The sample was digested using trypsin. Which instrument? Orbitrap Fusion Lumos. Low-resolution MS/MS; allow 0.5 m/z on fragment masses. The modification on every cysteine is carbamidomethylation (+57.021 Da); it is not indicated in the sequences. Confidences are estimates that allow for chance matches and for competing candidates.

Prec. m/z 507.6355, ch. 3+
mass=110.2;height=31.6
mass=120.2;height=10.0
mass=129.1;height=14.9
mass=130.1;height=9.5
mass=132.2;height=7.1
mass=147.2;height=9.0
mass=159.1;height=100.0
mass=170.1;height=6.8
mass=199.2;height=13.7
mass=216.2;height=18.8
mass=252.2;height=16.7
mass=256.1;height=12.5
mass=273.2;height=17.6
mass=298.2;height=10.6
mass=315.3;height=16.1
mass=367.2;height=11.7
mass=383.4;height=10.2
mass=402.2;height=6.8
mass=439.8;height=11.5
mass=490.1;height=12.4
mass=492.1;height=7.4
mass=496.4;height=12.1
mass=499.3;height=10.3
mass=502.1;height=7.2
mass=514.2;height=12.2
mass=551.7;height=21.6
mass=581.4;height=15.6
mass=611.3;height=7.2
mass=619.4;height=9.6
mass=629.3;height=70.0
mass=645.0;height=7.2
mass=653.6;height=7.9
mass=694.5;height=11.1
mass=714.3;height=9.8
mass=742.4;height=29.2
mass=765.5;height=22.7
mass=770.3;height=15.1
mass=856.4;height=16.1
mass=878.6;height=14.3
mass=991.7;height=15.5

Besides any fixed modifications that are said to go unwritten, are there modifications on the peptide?
No modification to report.

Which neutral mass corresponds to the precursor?
M = (m/z − 1.00728) × 3 = 1519.885 Da.

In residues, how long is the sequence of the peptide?
A total of 13 residues.

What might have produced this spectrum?
TNWQLLAIHALLK (99%)

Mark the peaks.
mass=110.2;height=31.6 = imm. H
mass=120.2;height=10.0 = ?
mass=129.1;height=14.9 = y1-H2O
mass=130.1;height=9.5 = ?
mass=132.2;height=7.1 = ?
mass=147.2;height=9.0 = y1
mass=159.1;height=100.0 = imm. W
mass=170.1;height=6.8 = ?
mass=199.2;height=13.7 = b2-NH3
mass=216.2;height=18.8 = b2
mass=252.2;height=16.7 = ?
mass=256.1;height=12.5 = y7^3+
mass=273.2;height=17.6 = ?
mass=298.2;height=10.6 = ?
mass=315.3;height=16.1 = ?
mass=367.2;height=11.7 = ?
mass=383.4;height=10.2 = y7^2+
mass=402.2;height=6.8 = b3
mass=439.8;height=11.5 = y8^2+
mass=490.1;height=12.4 = ?
mass=492.1;height=7.4 = ?
mass=496.4;height=12.1 = y9^2+
mass=499.3;height=10.3 = ?
mass=502.1;height=7.2 = ?
mass=514.2;height=12.2 = ?
mass=551.7;height=21.6 = ?
mass=581.4;height=15.6 = y5
mass=611.3;height=7.2 = ?
mass=619.4;height=9.6 = ?
mass=629.3;height=70.0 = ?
mass=645.0;height=7.2 = ?
mass=653.6;height=7.9 = y11^2+
mass=694.5;height=11.1 = y6
mass=714.3;height=9.8 = ?
mass=742.4;height=29.2 = ?
mass=765.5;height=22.7 = y7
mass=770.3;height=15.1 = ?
mass=856.4;height=16.1 = ?
mass=878.6;height=14.3 = y8
mass=991.7;height=15.5 = y9

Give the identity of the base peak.
The signal at m/z 159.1 corresponds to imm. W, namely the immonium ion of tryptophan.

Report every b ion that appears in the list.
b2 and b3.

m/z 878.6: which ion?
The ion y8 accounts for m/z 878.6: the last 8 residues (LAIHALLK), charge 1+.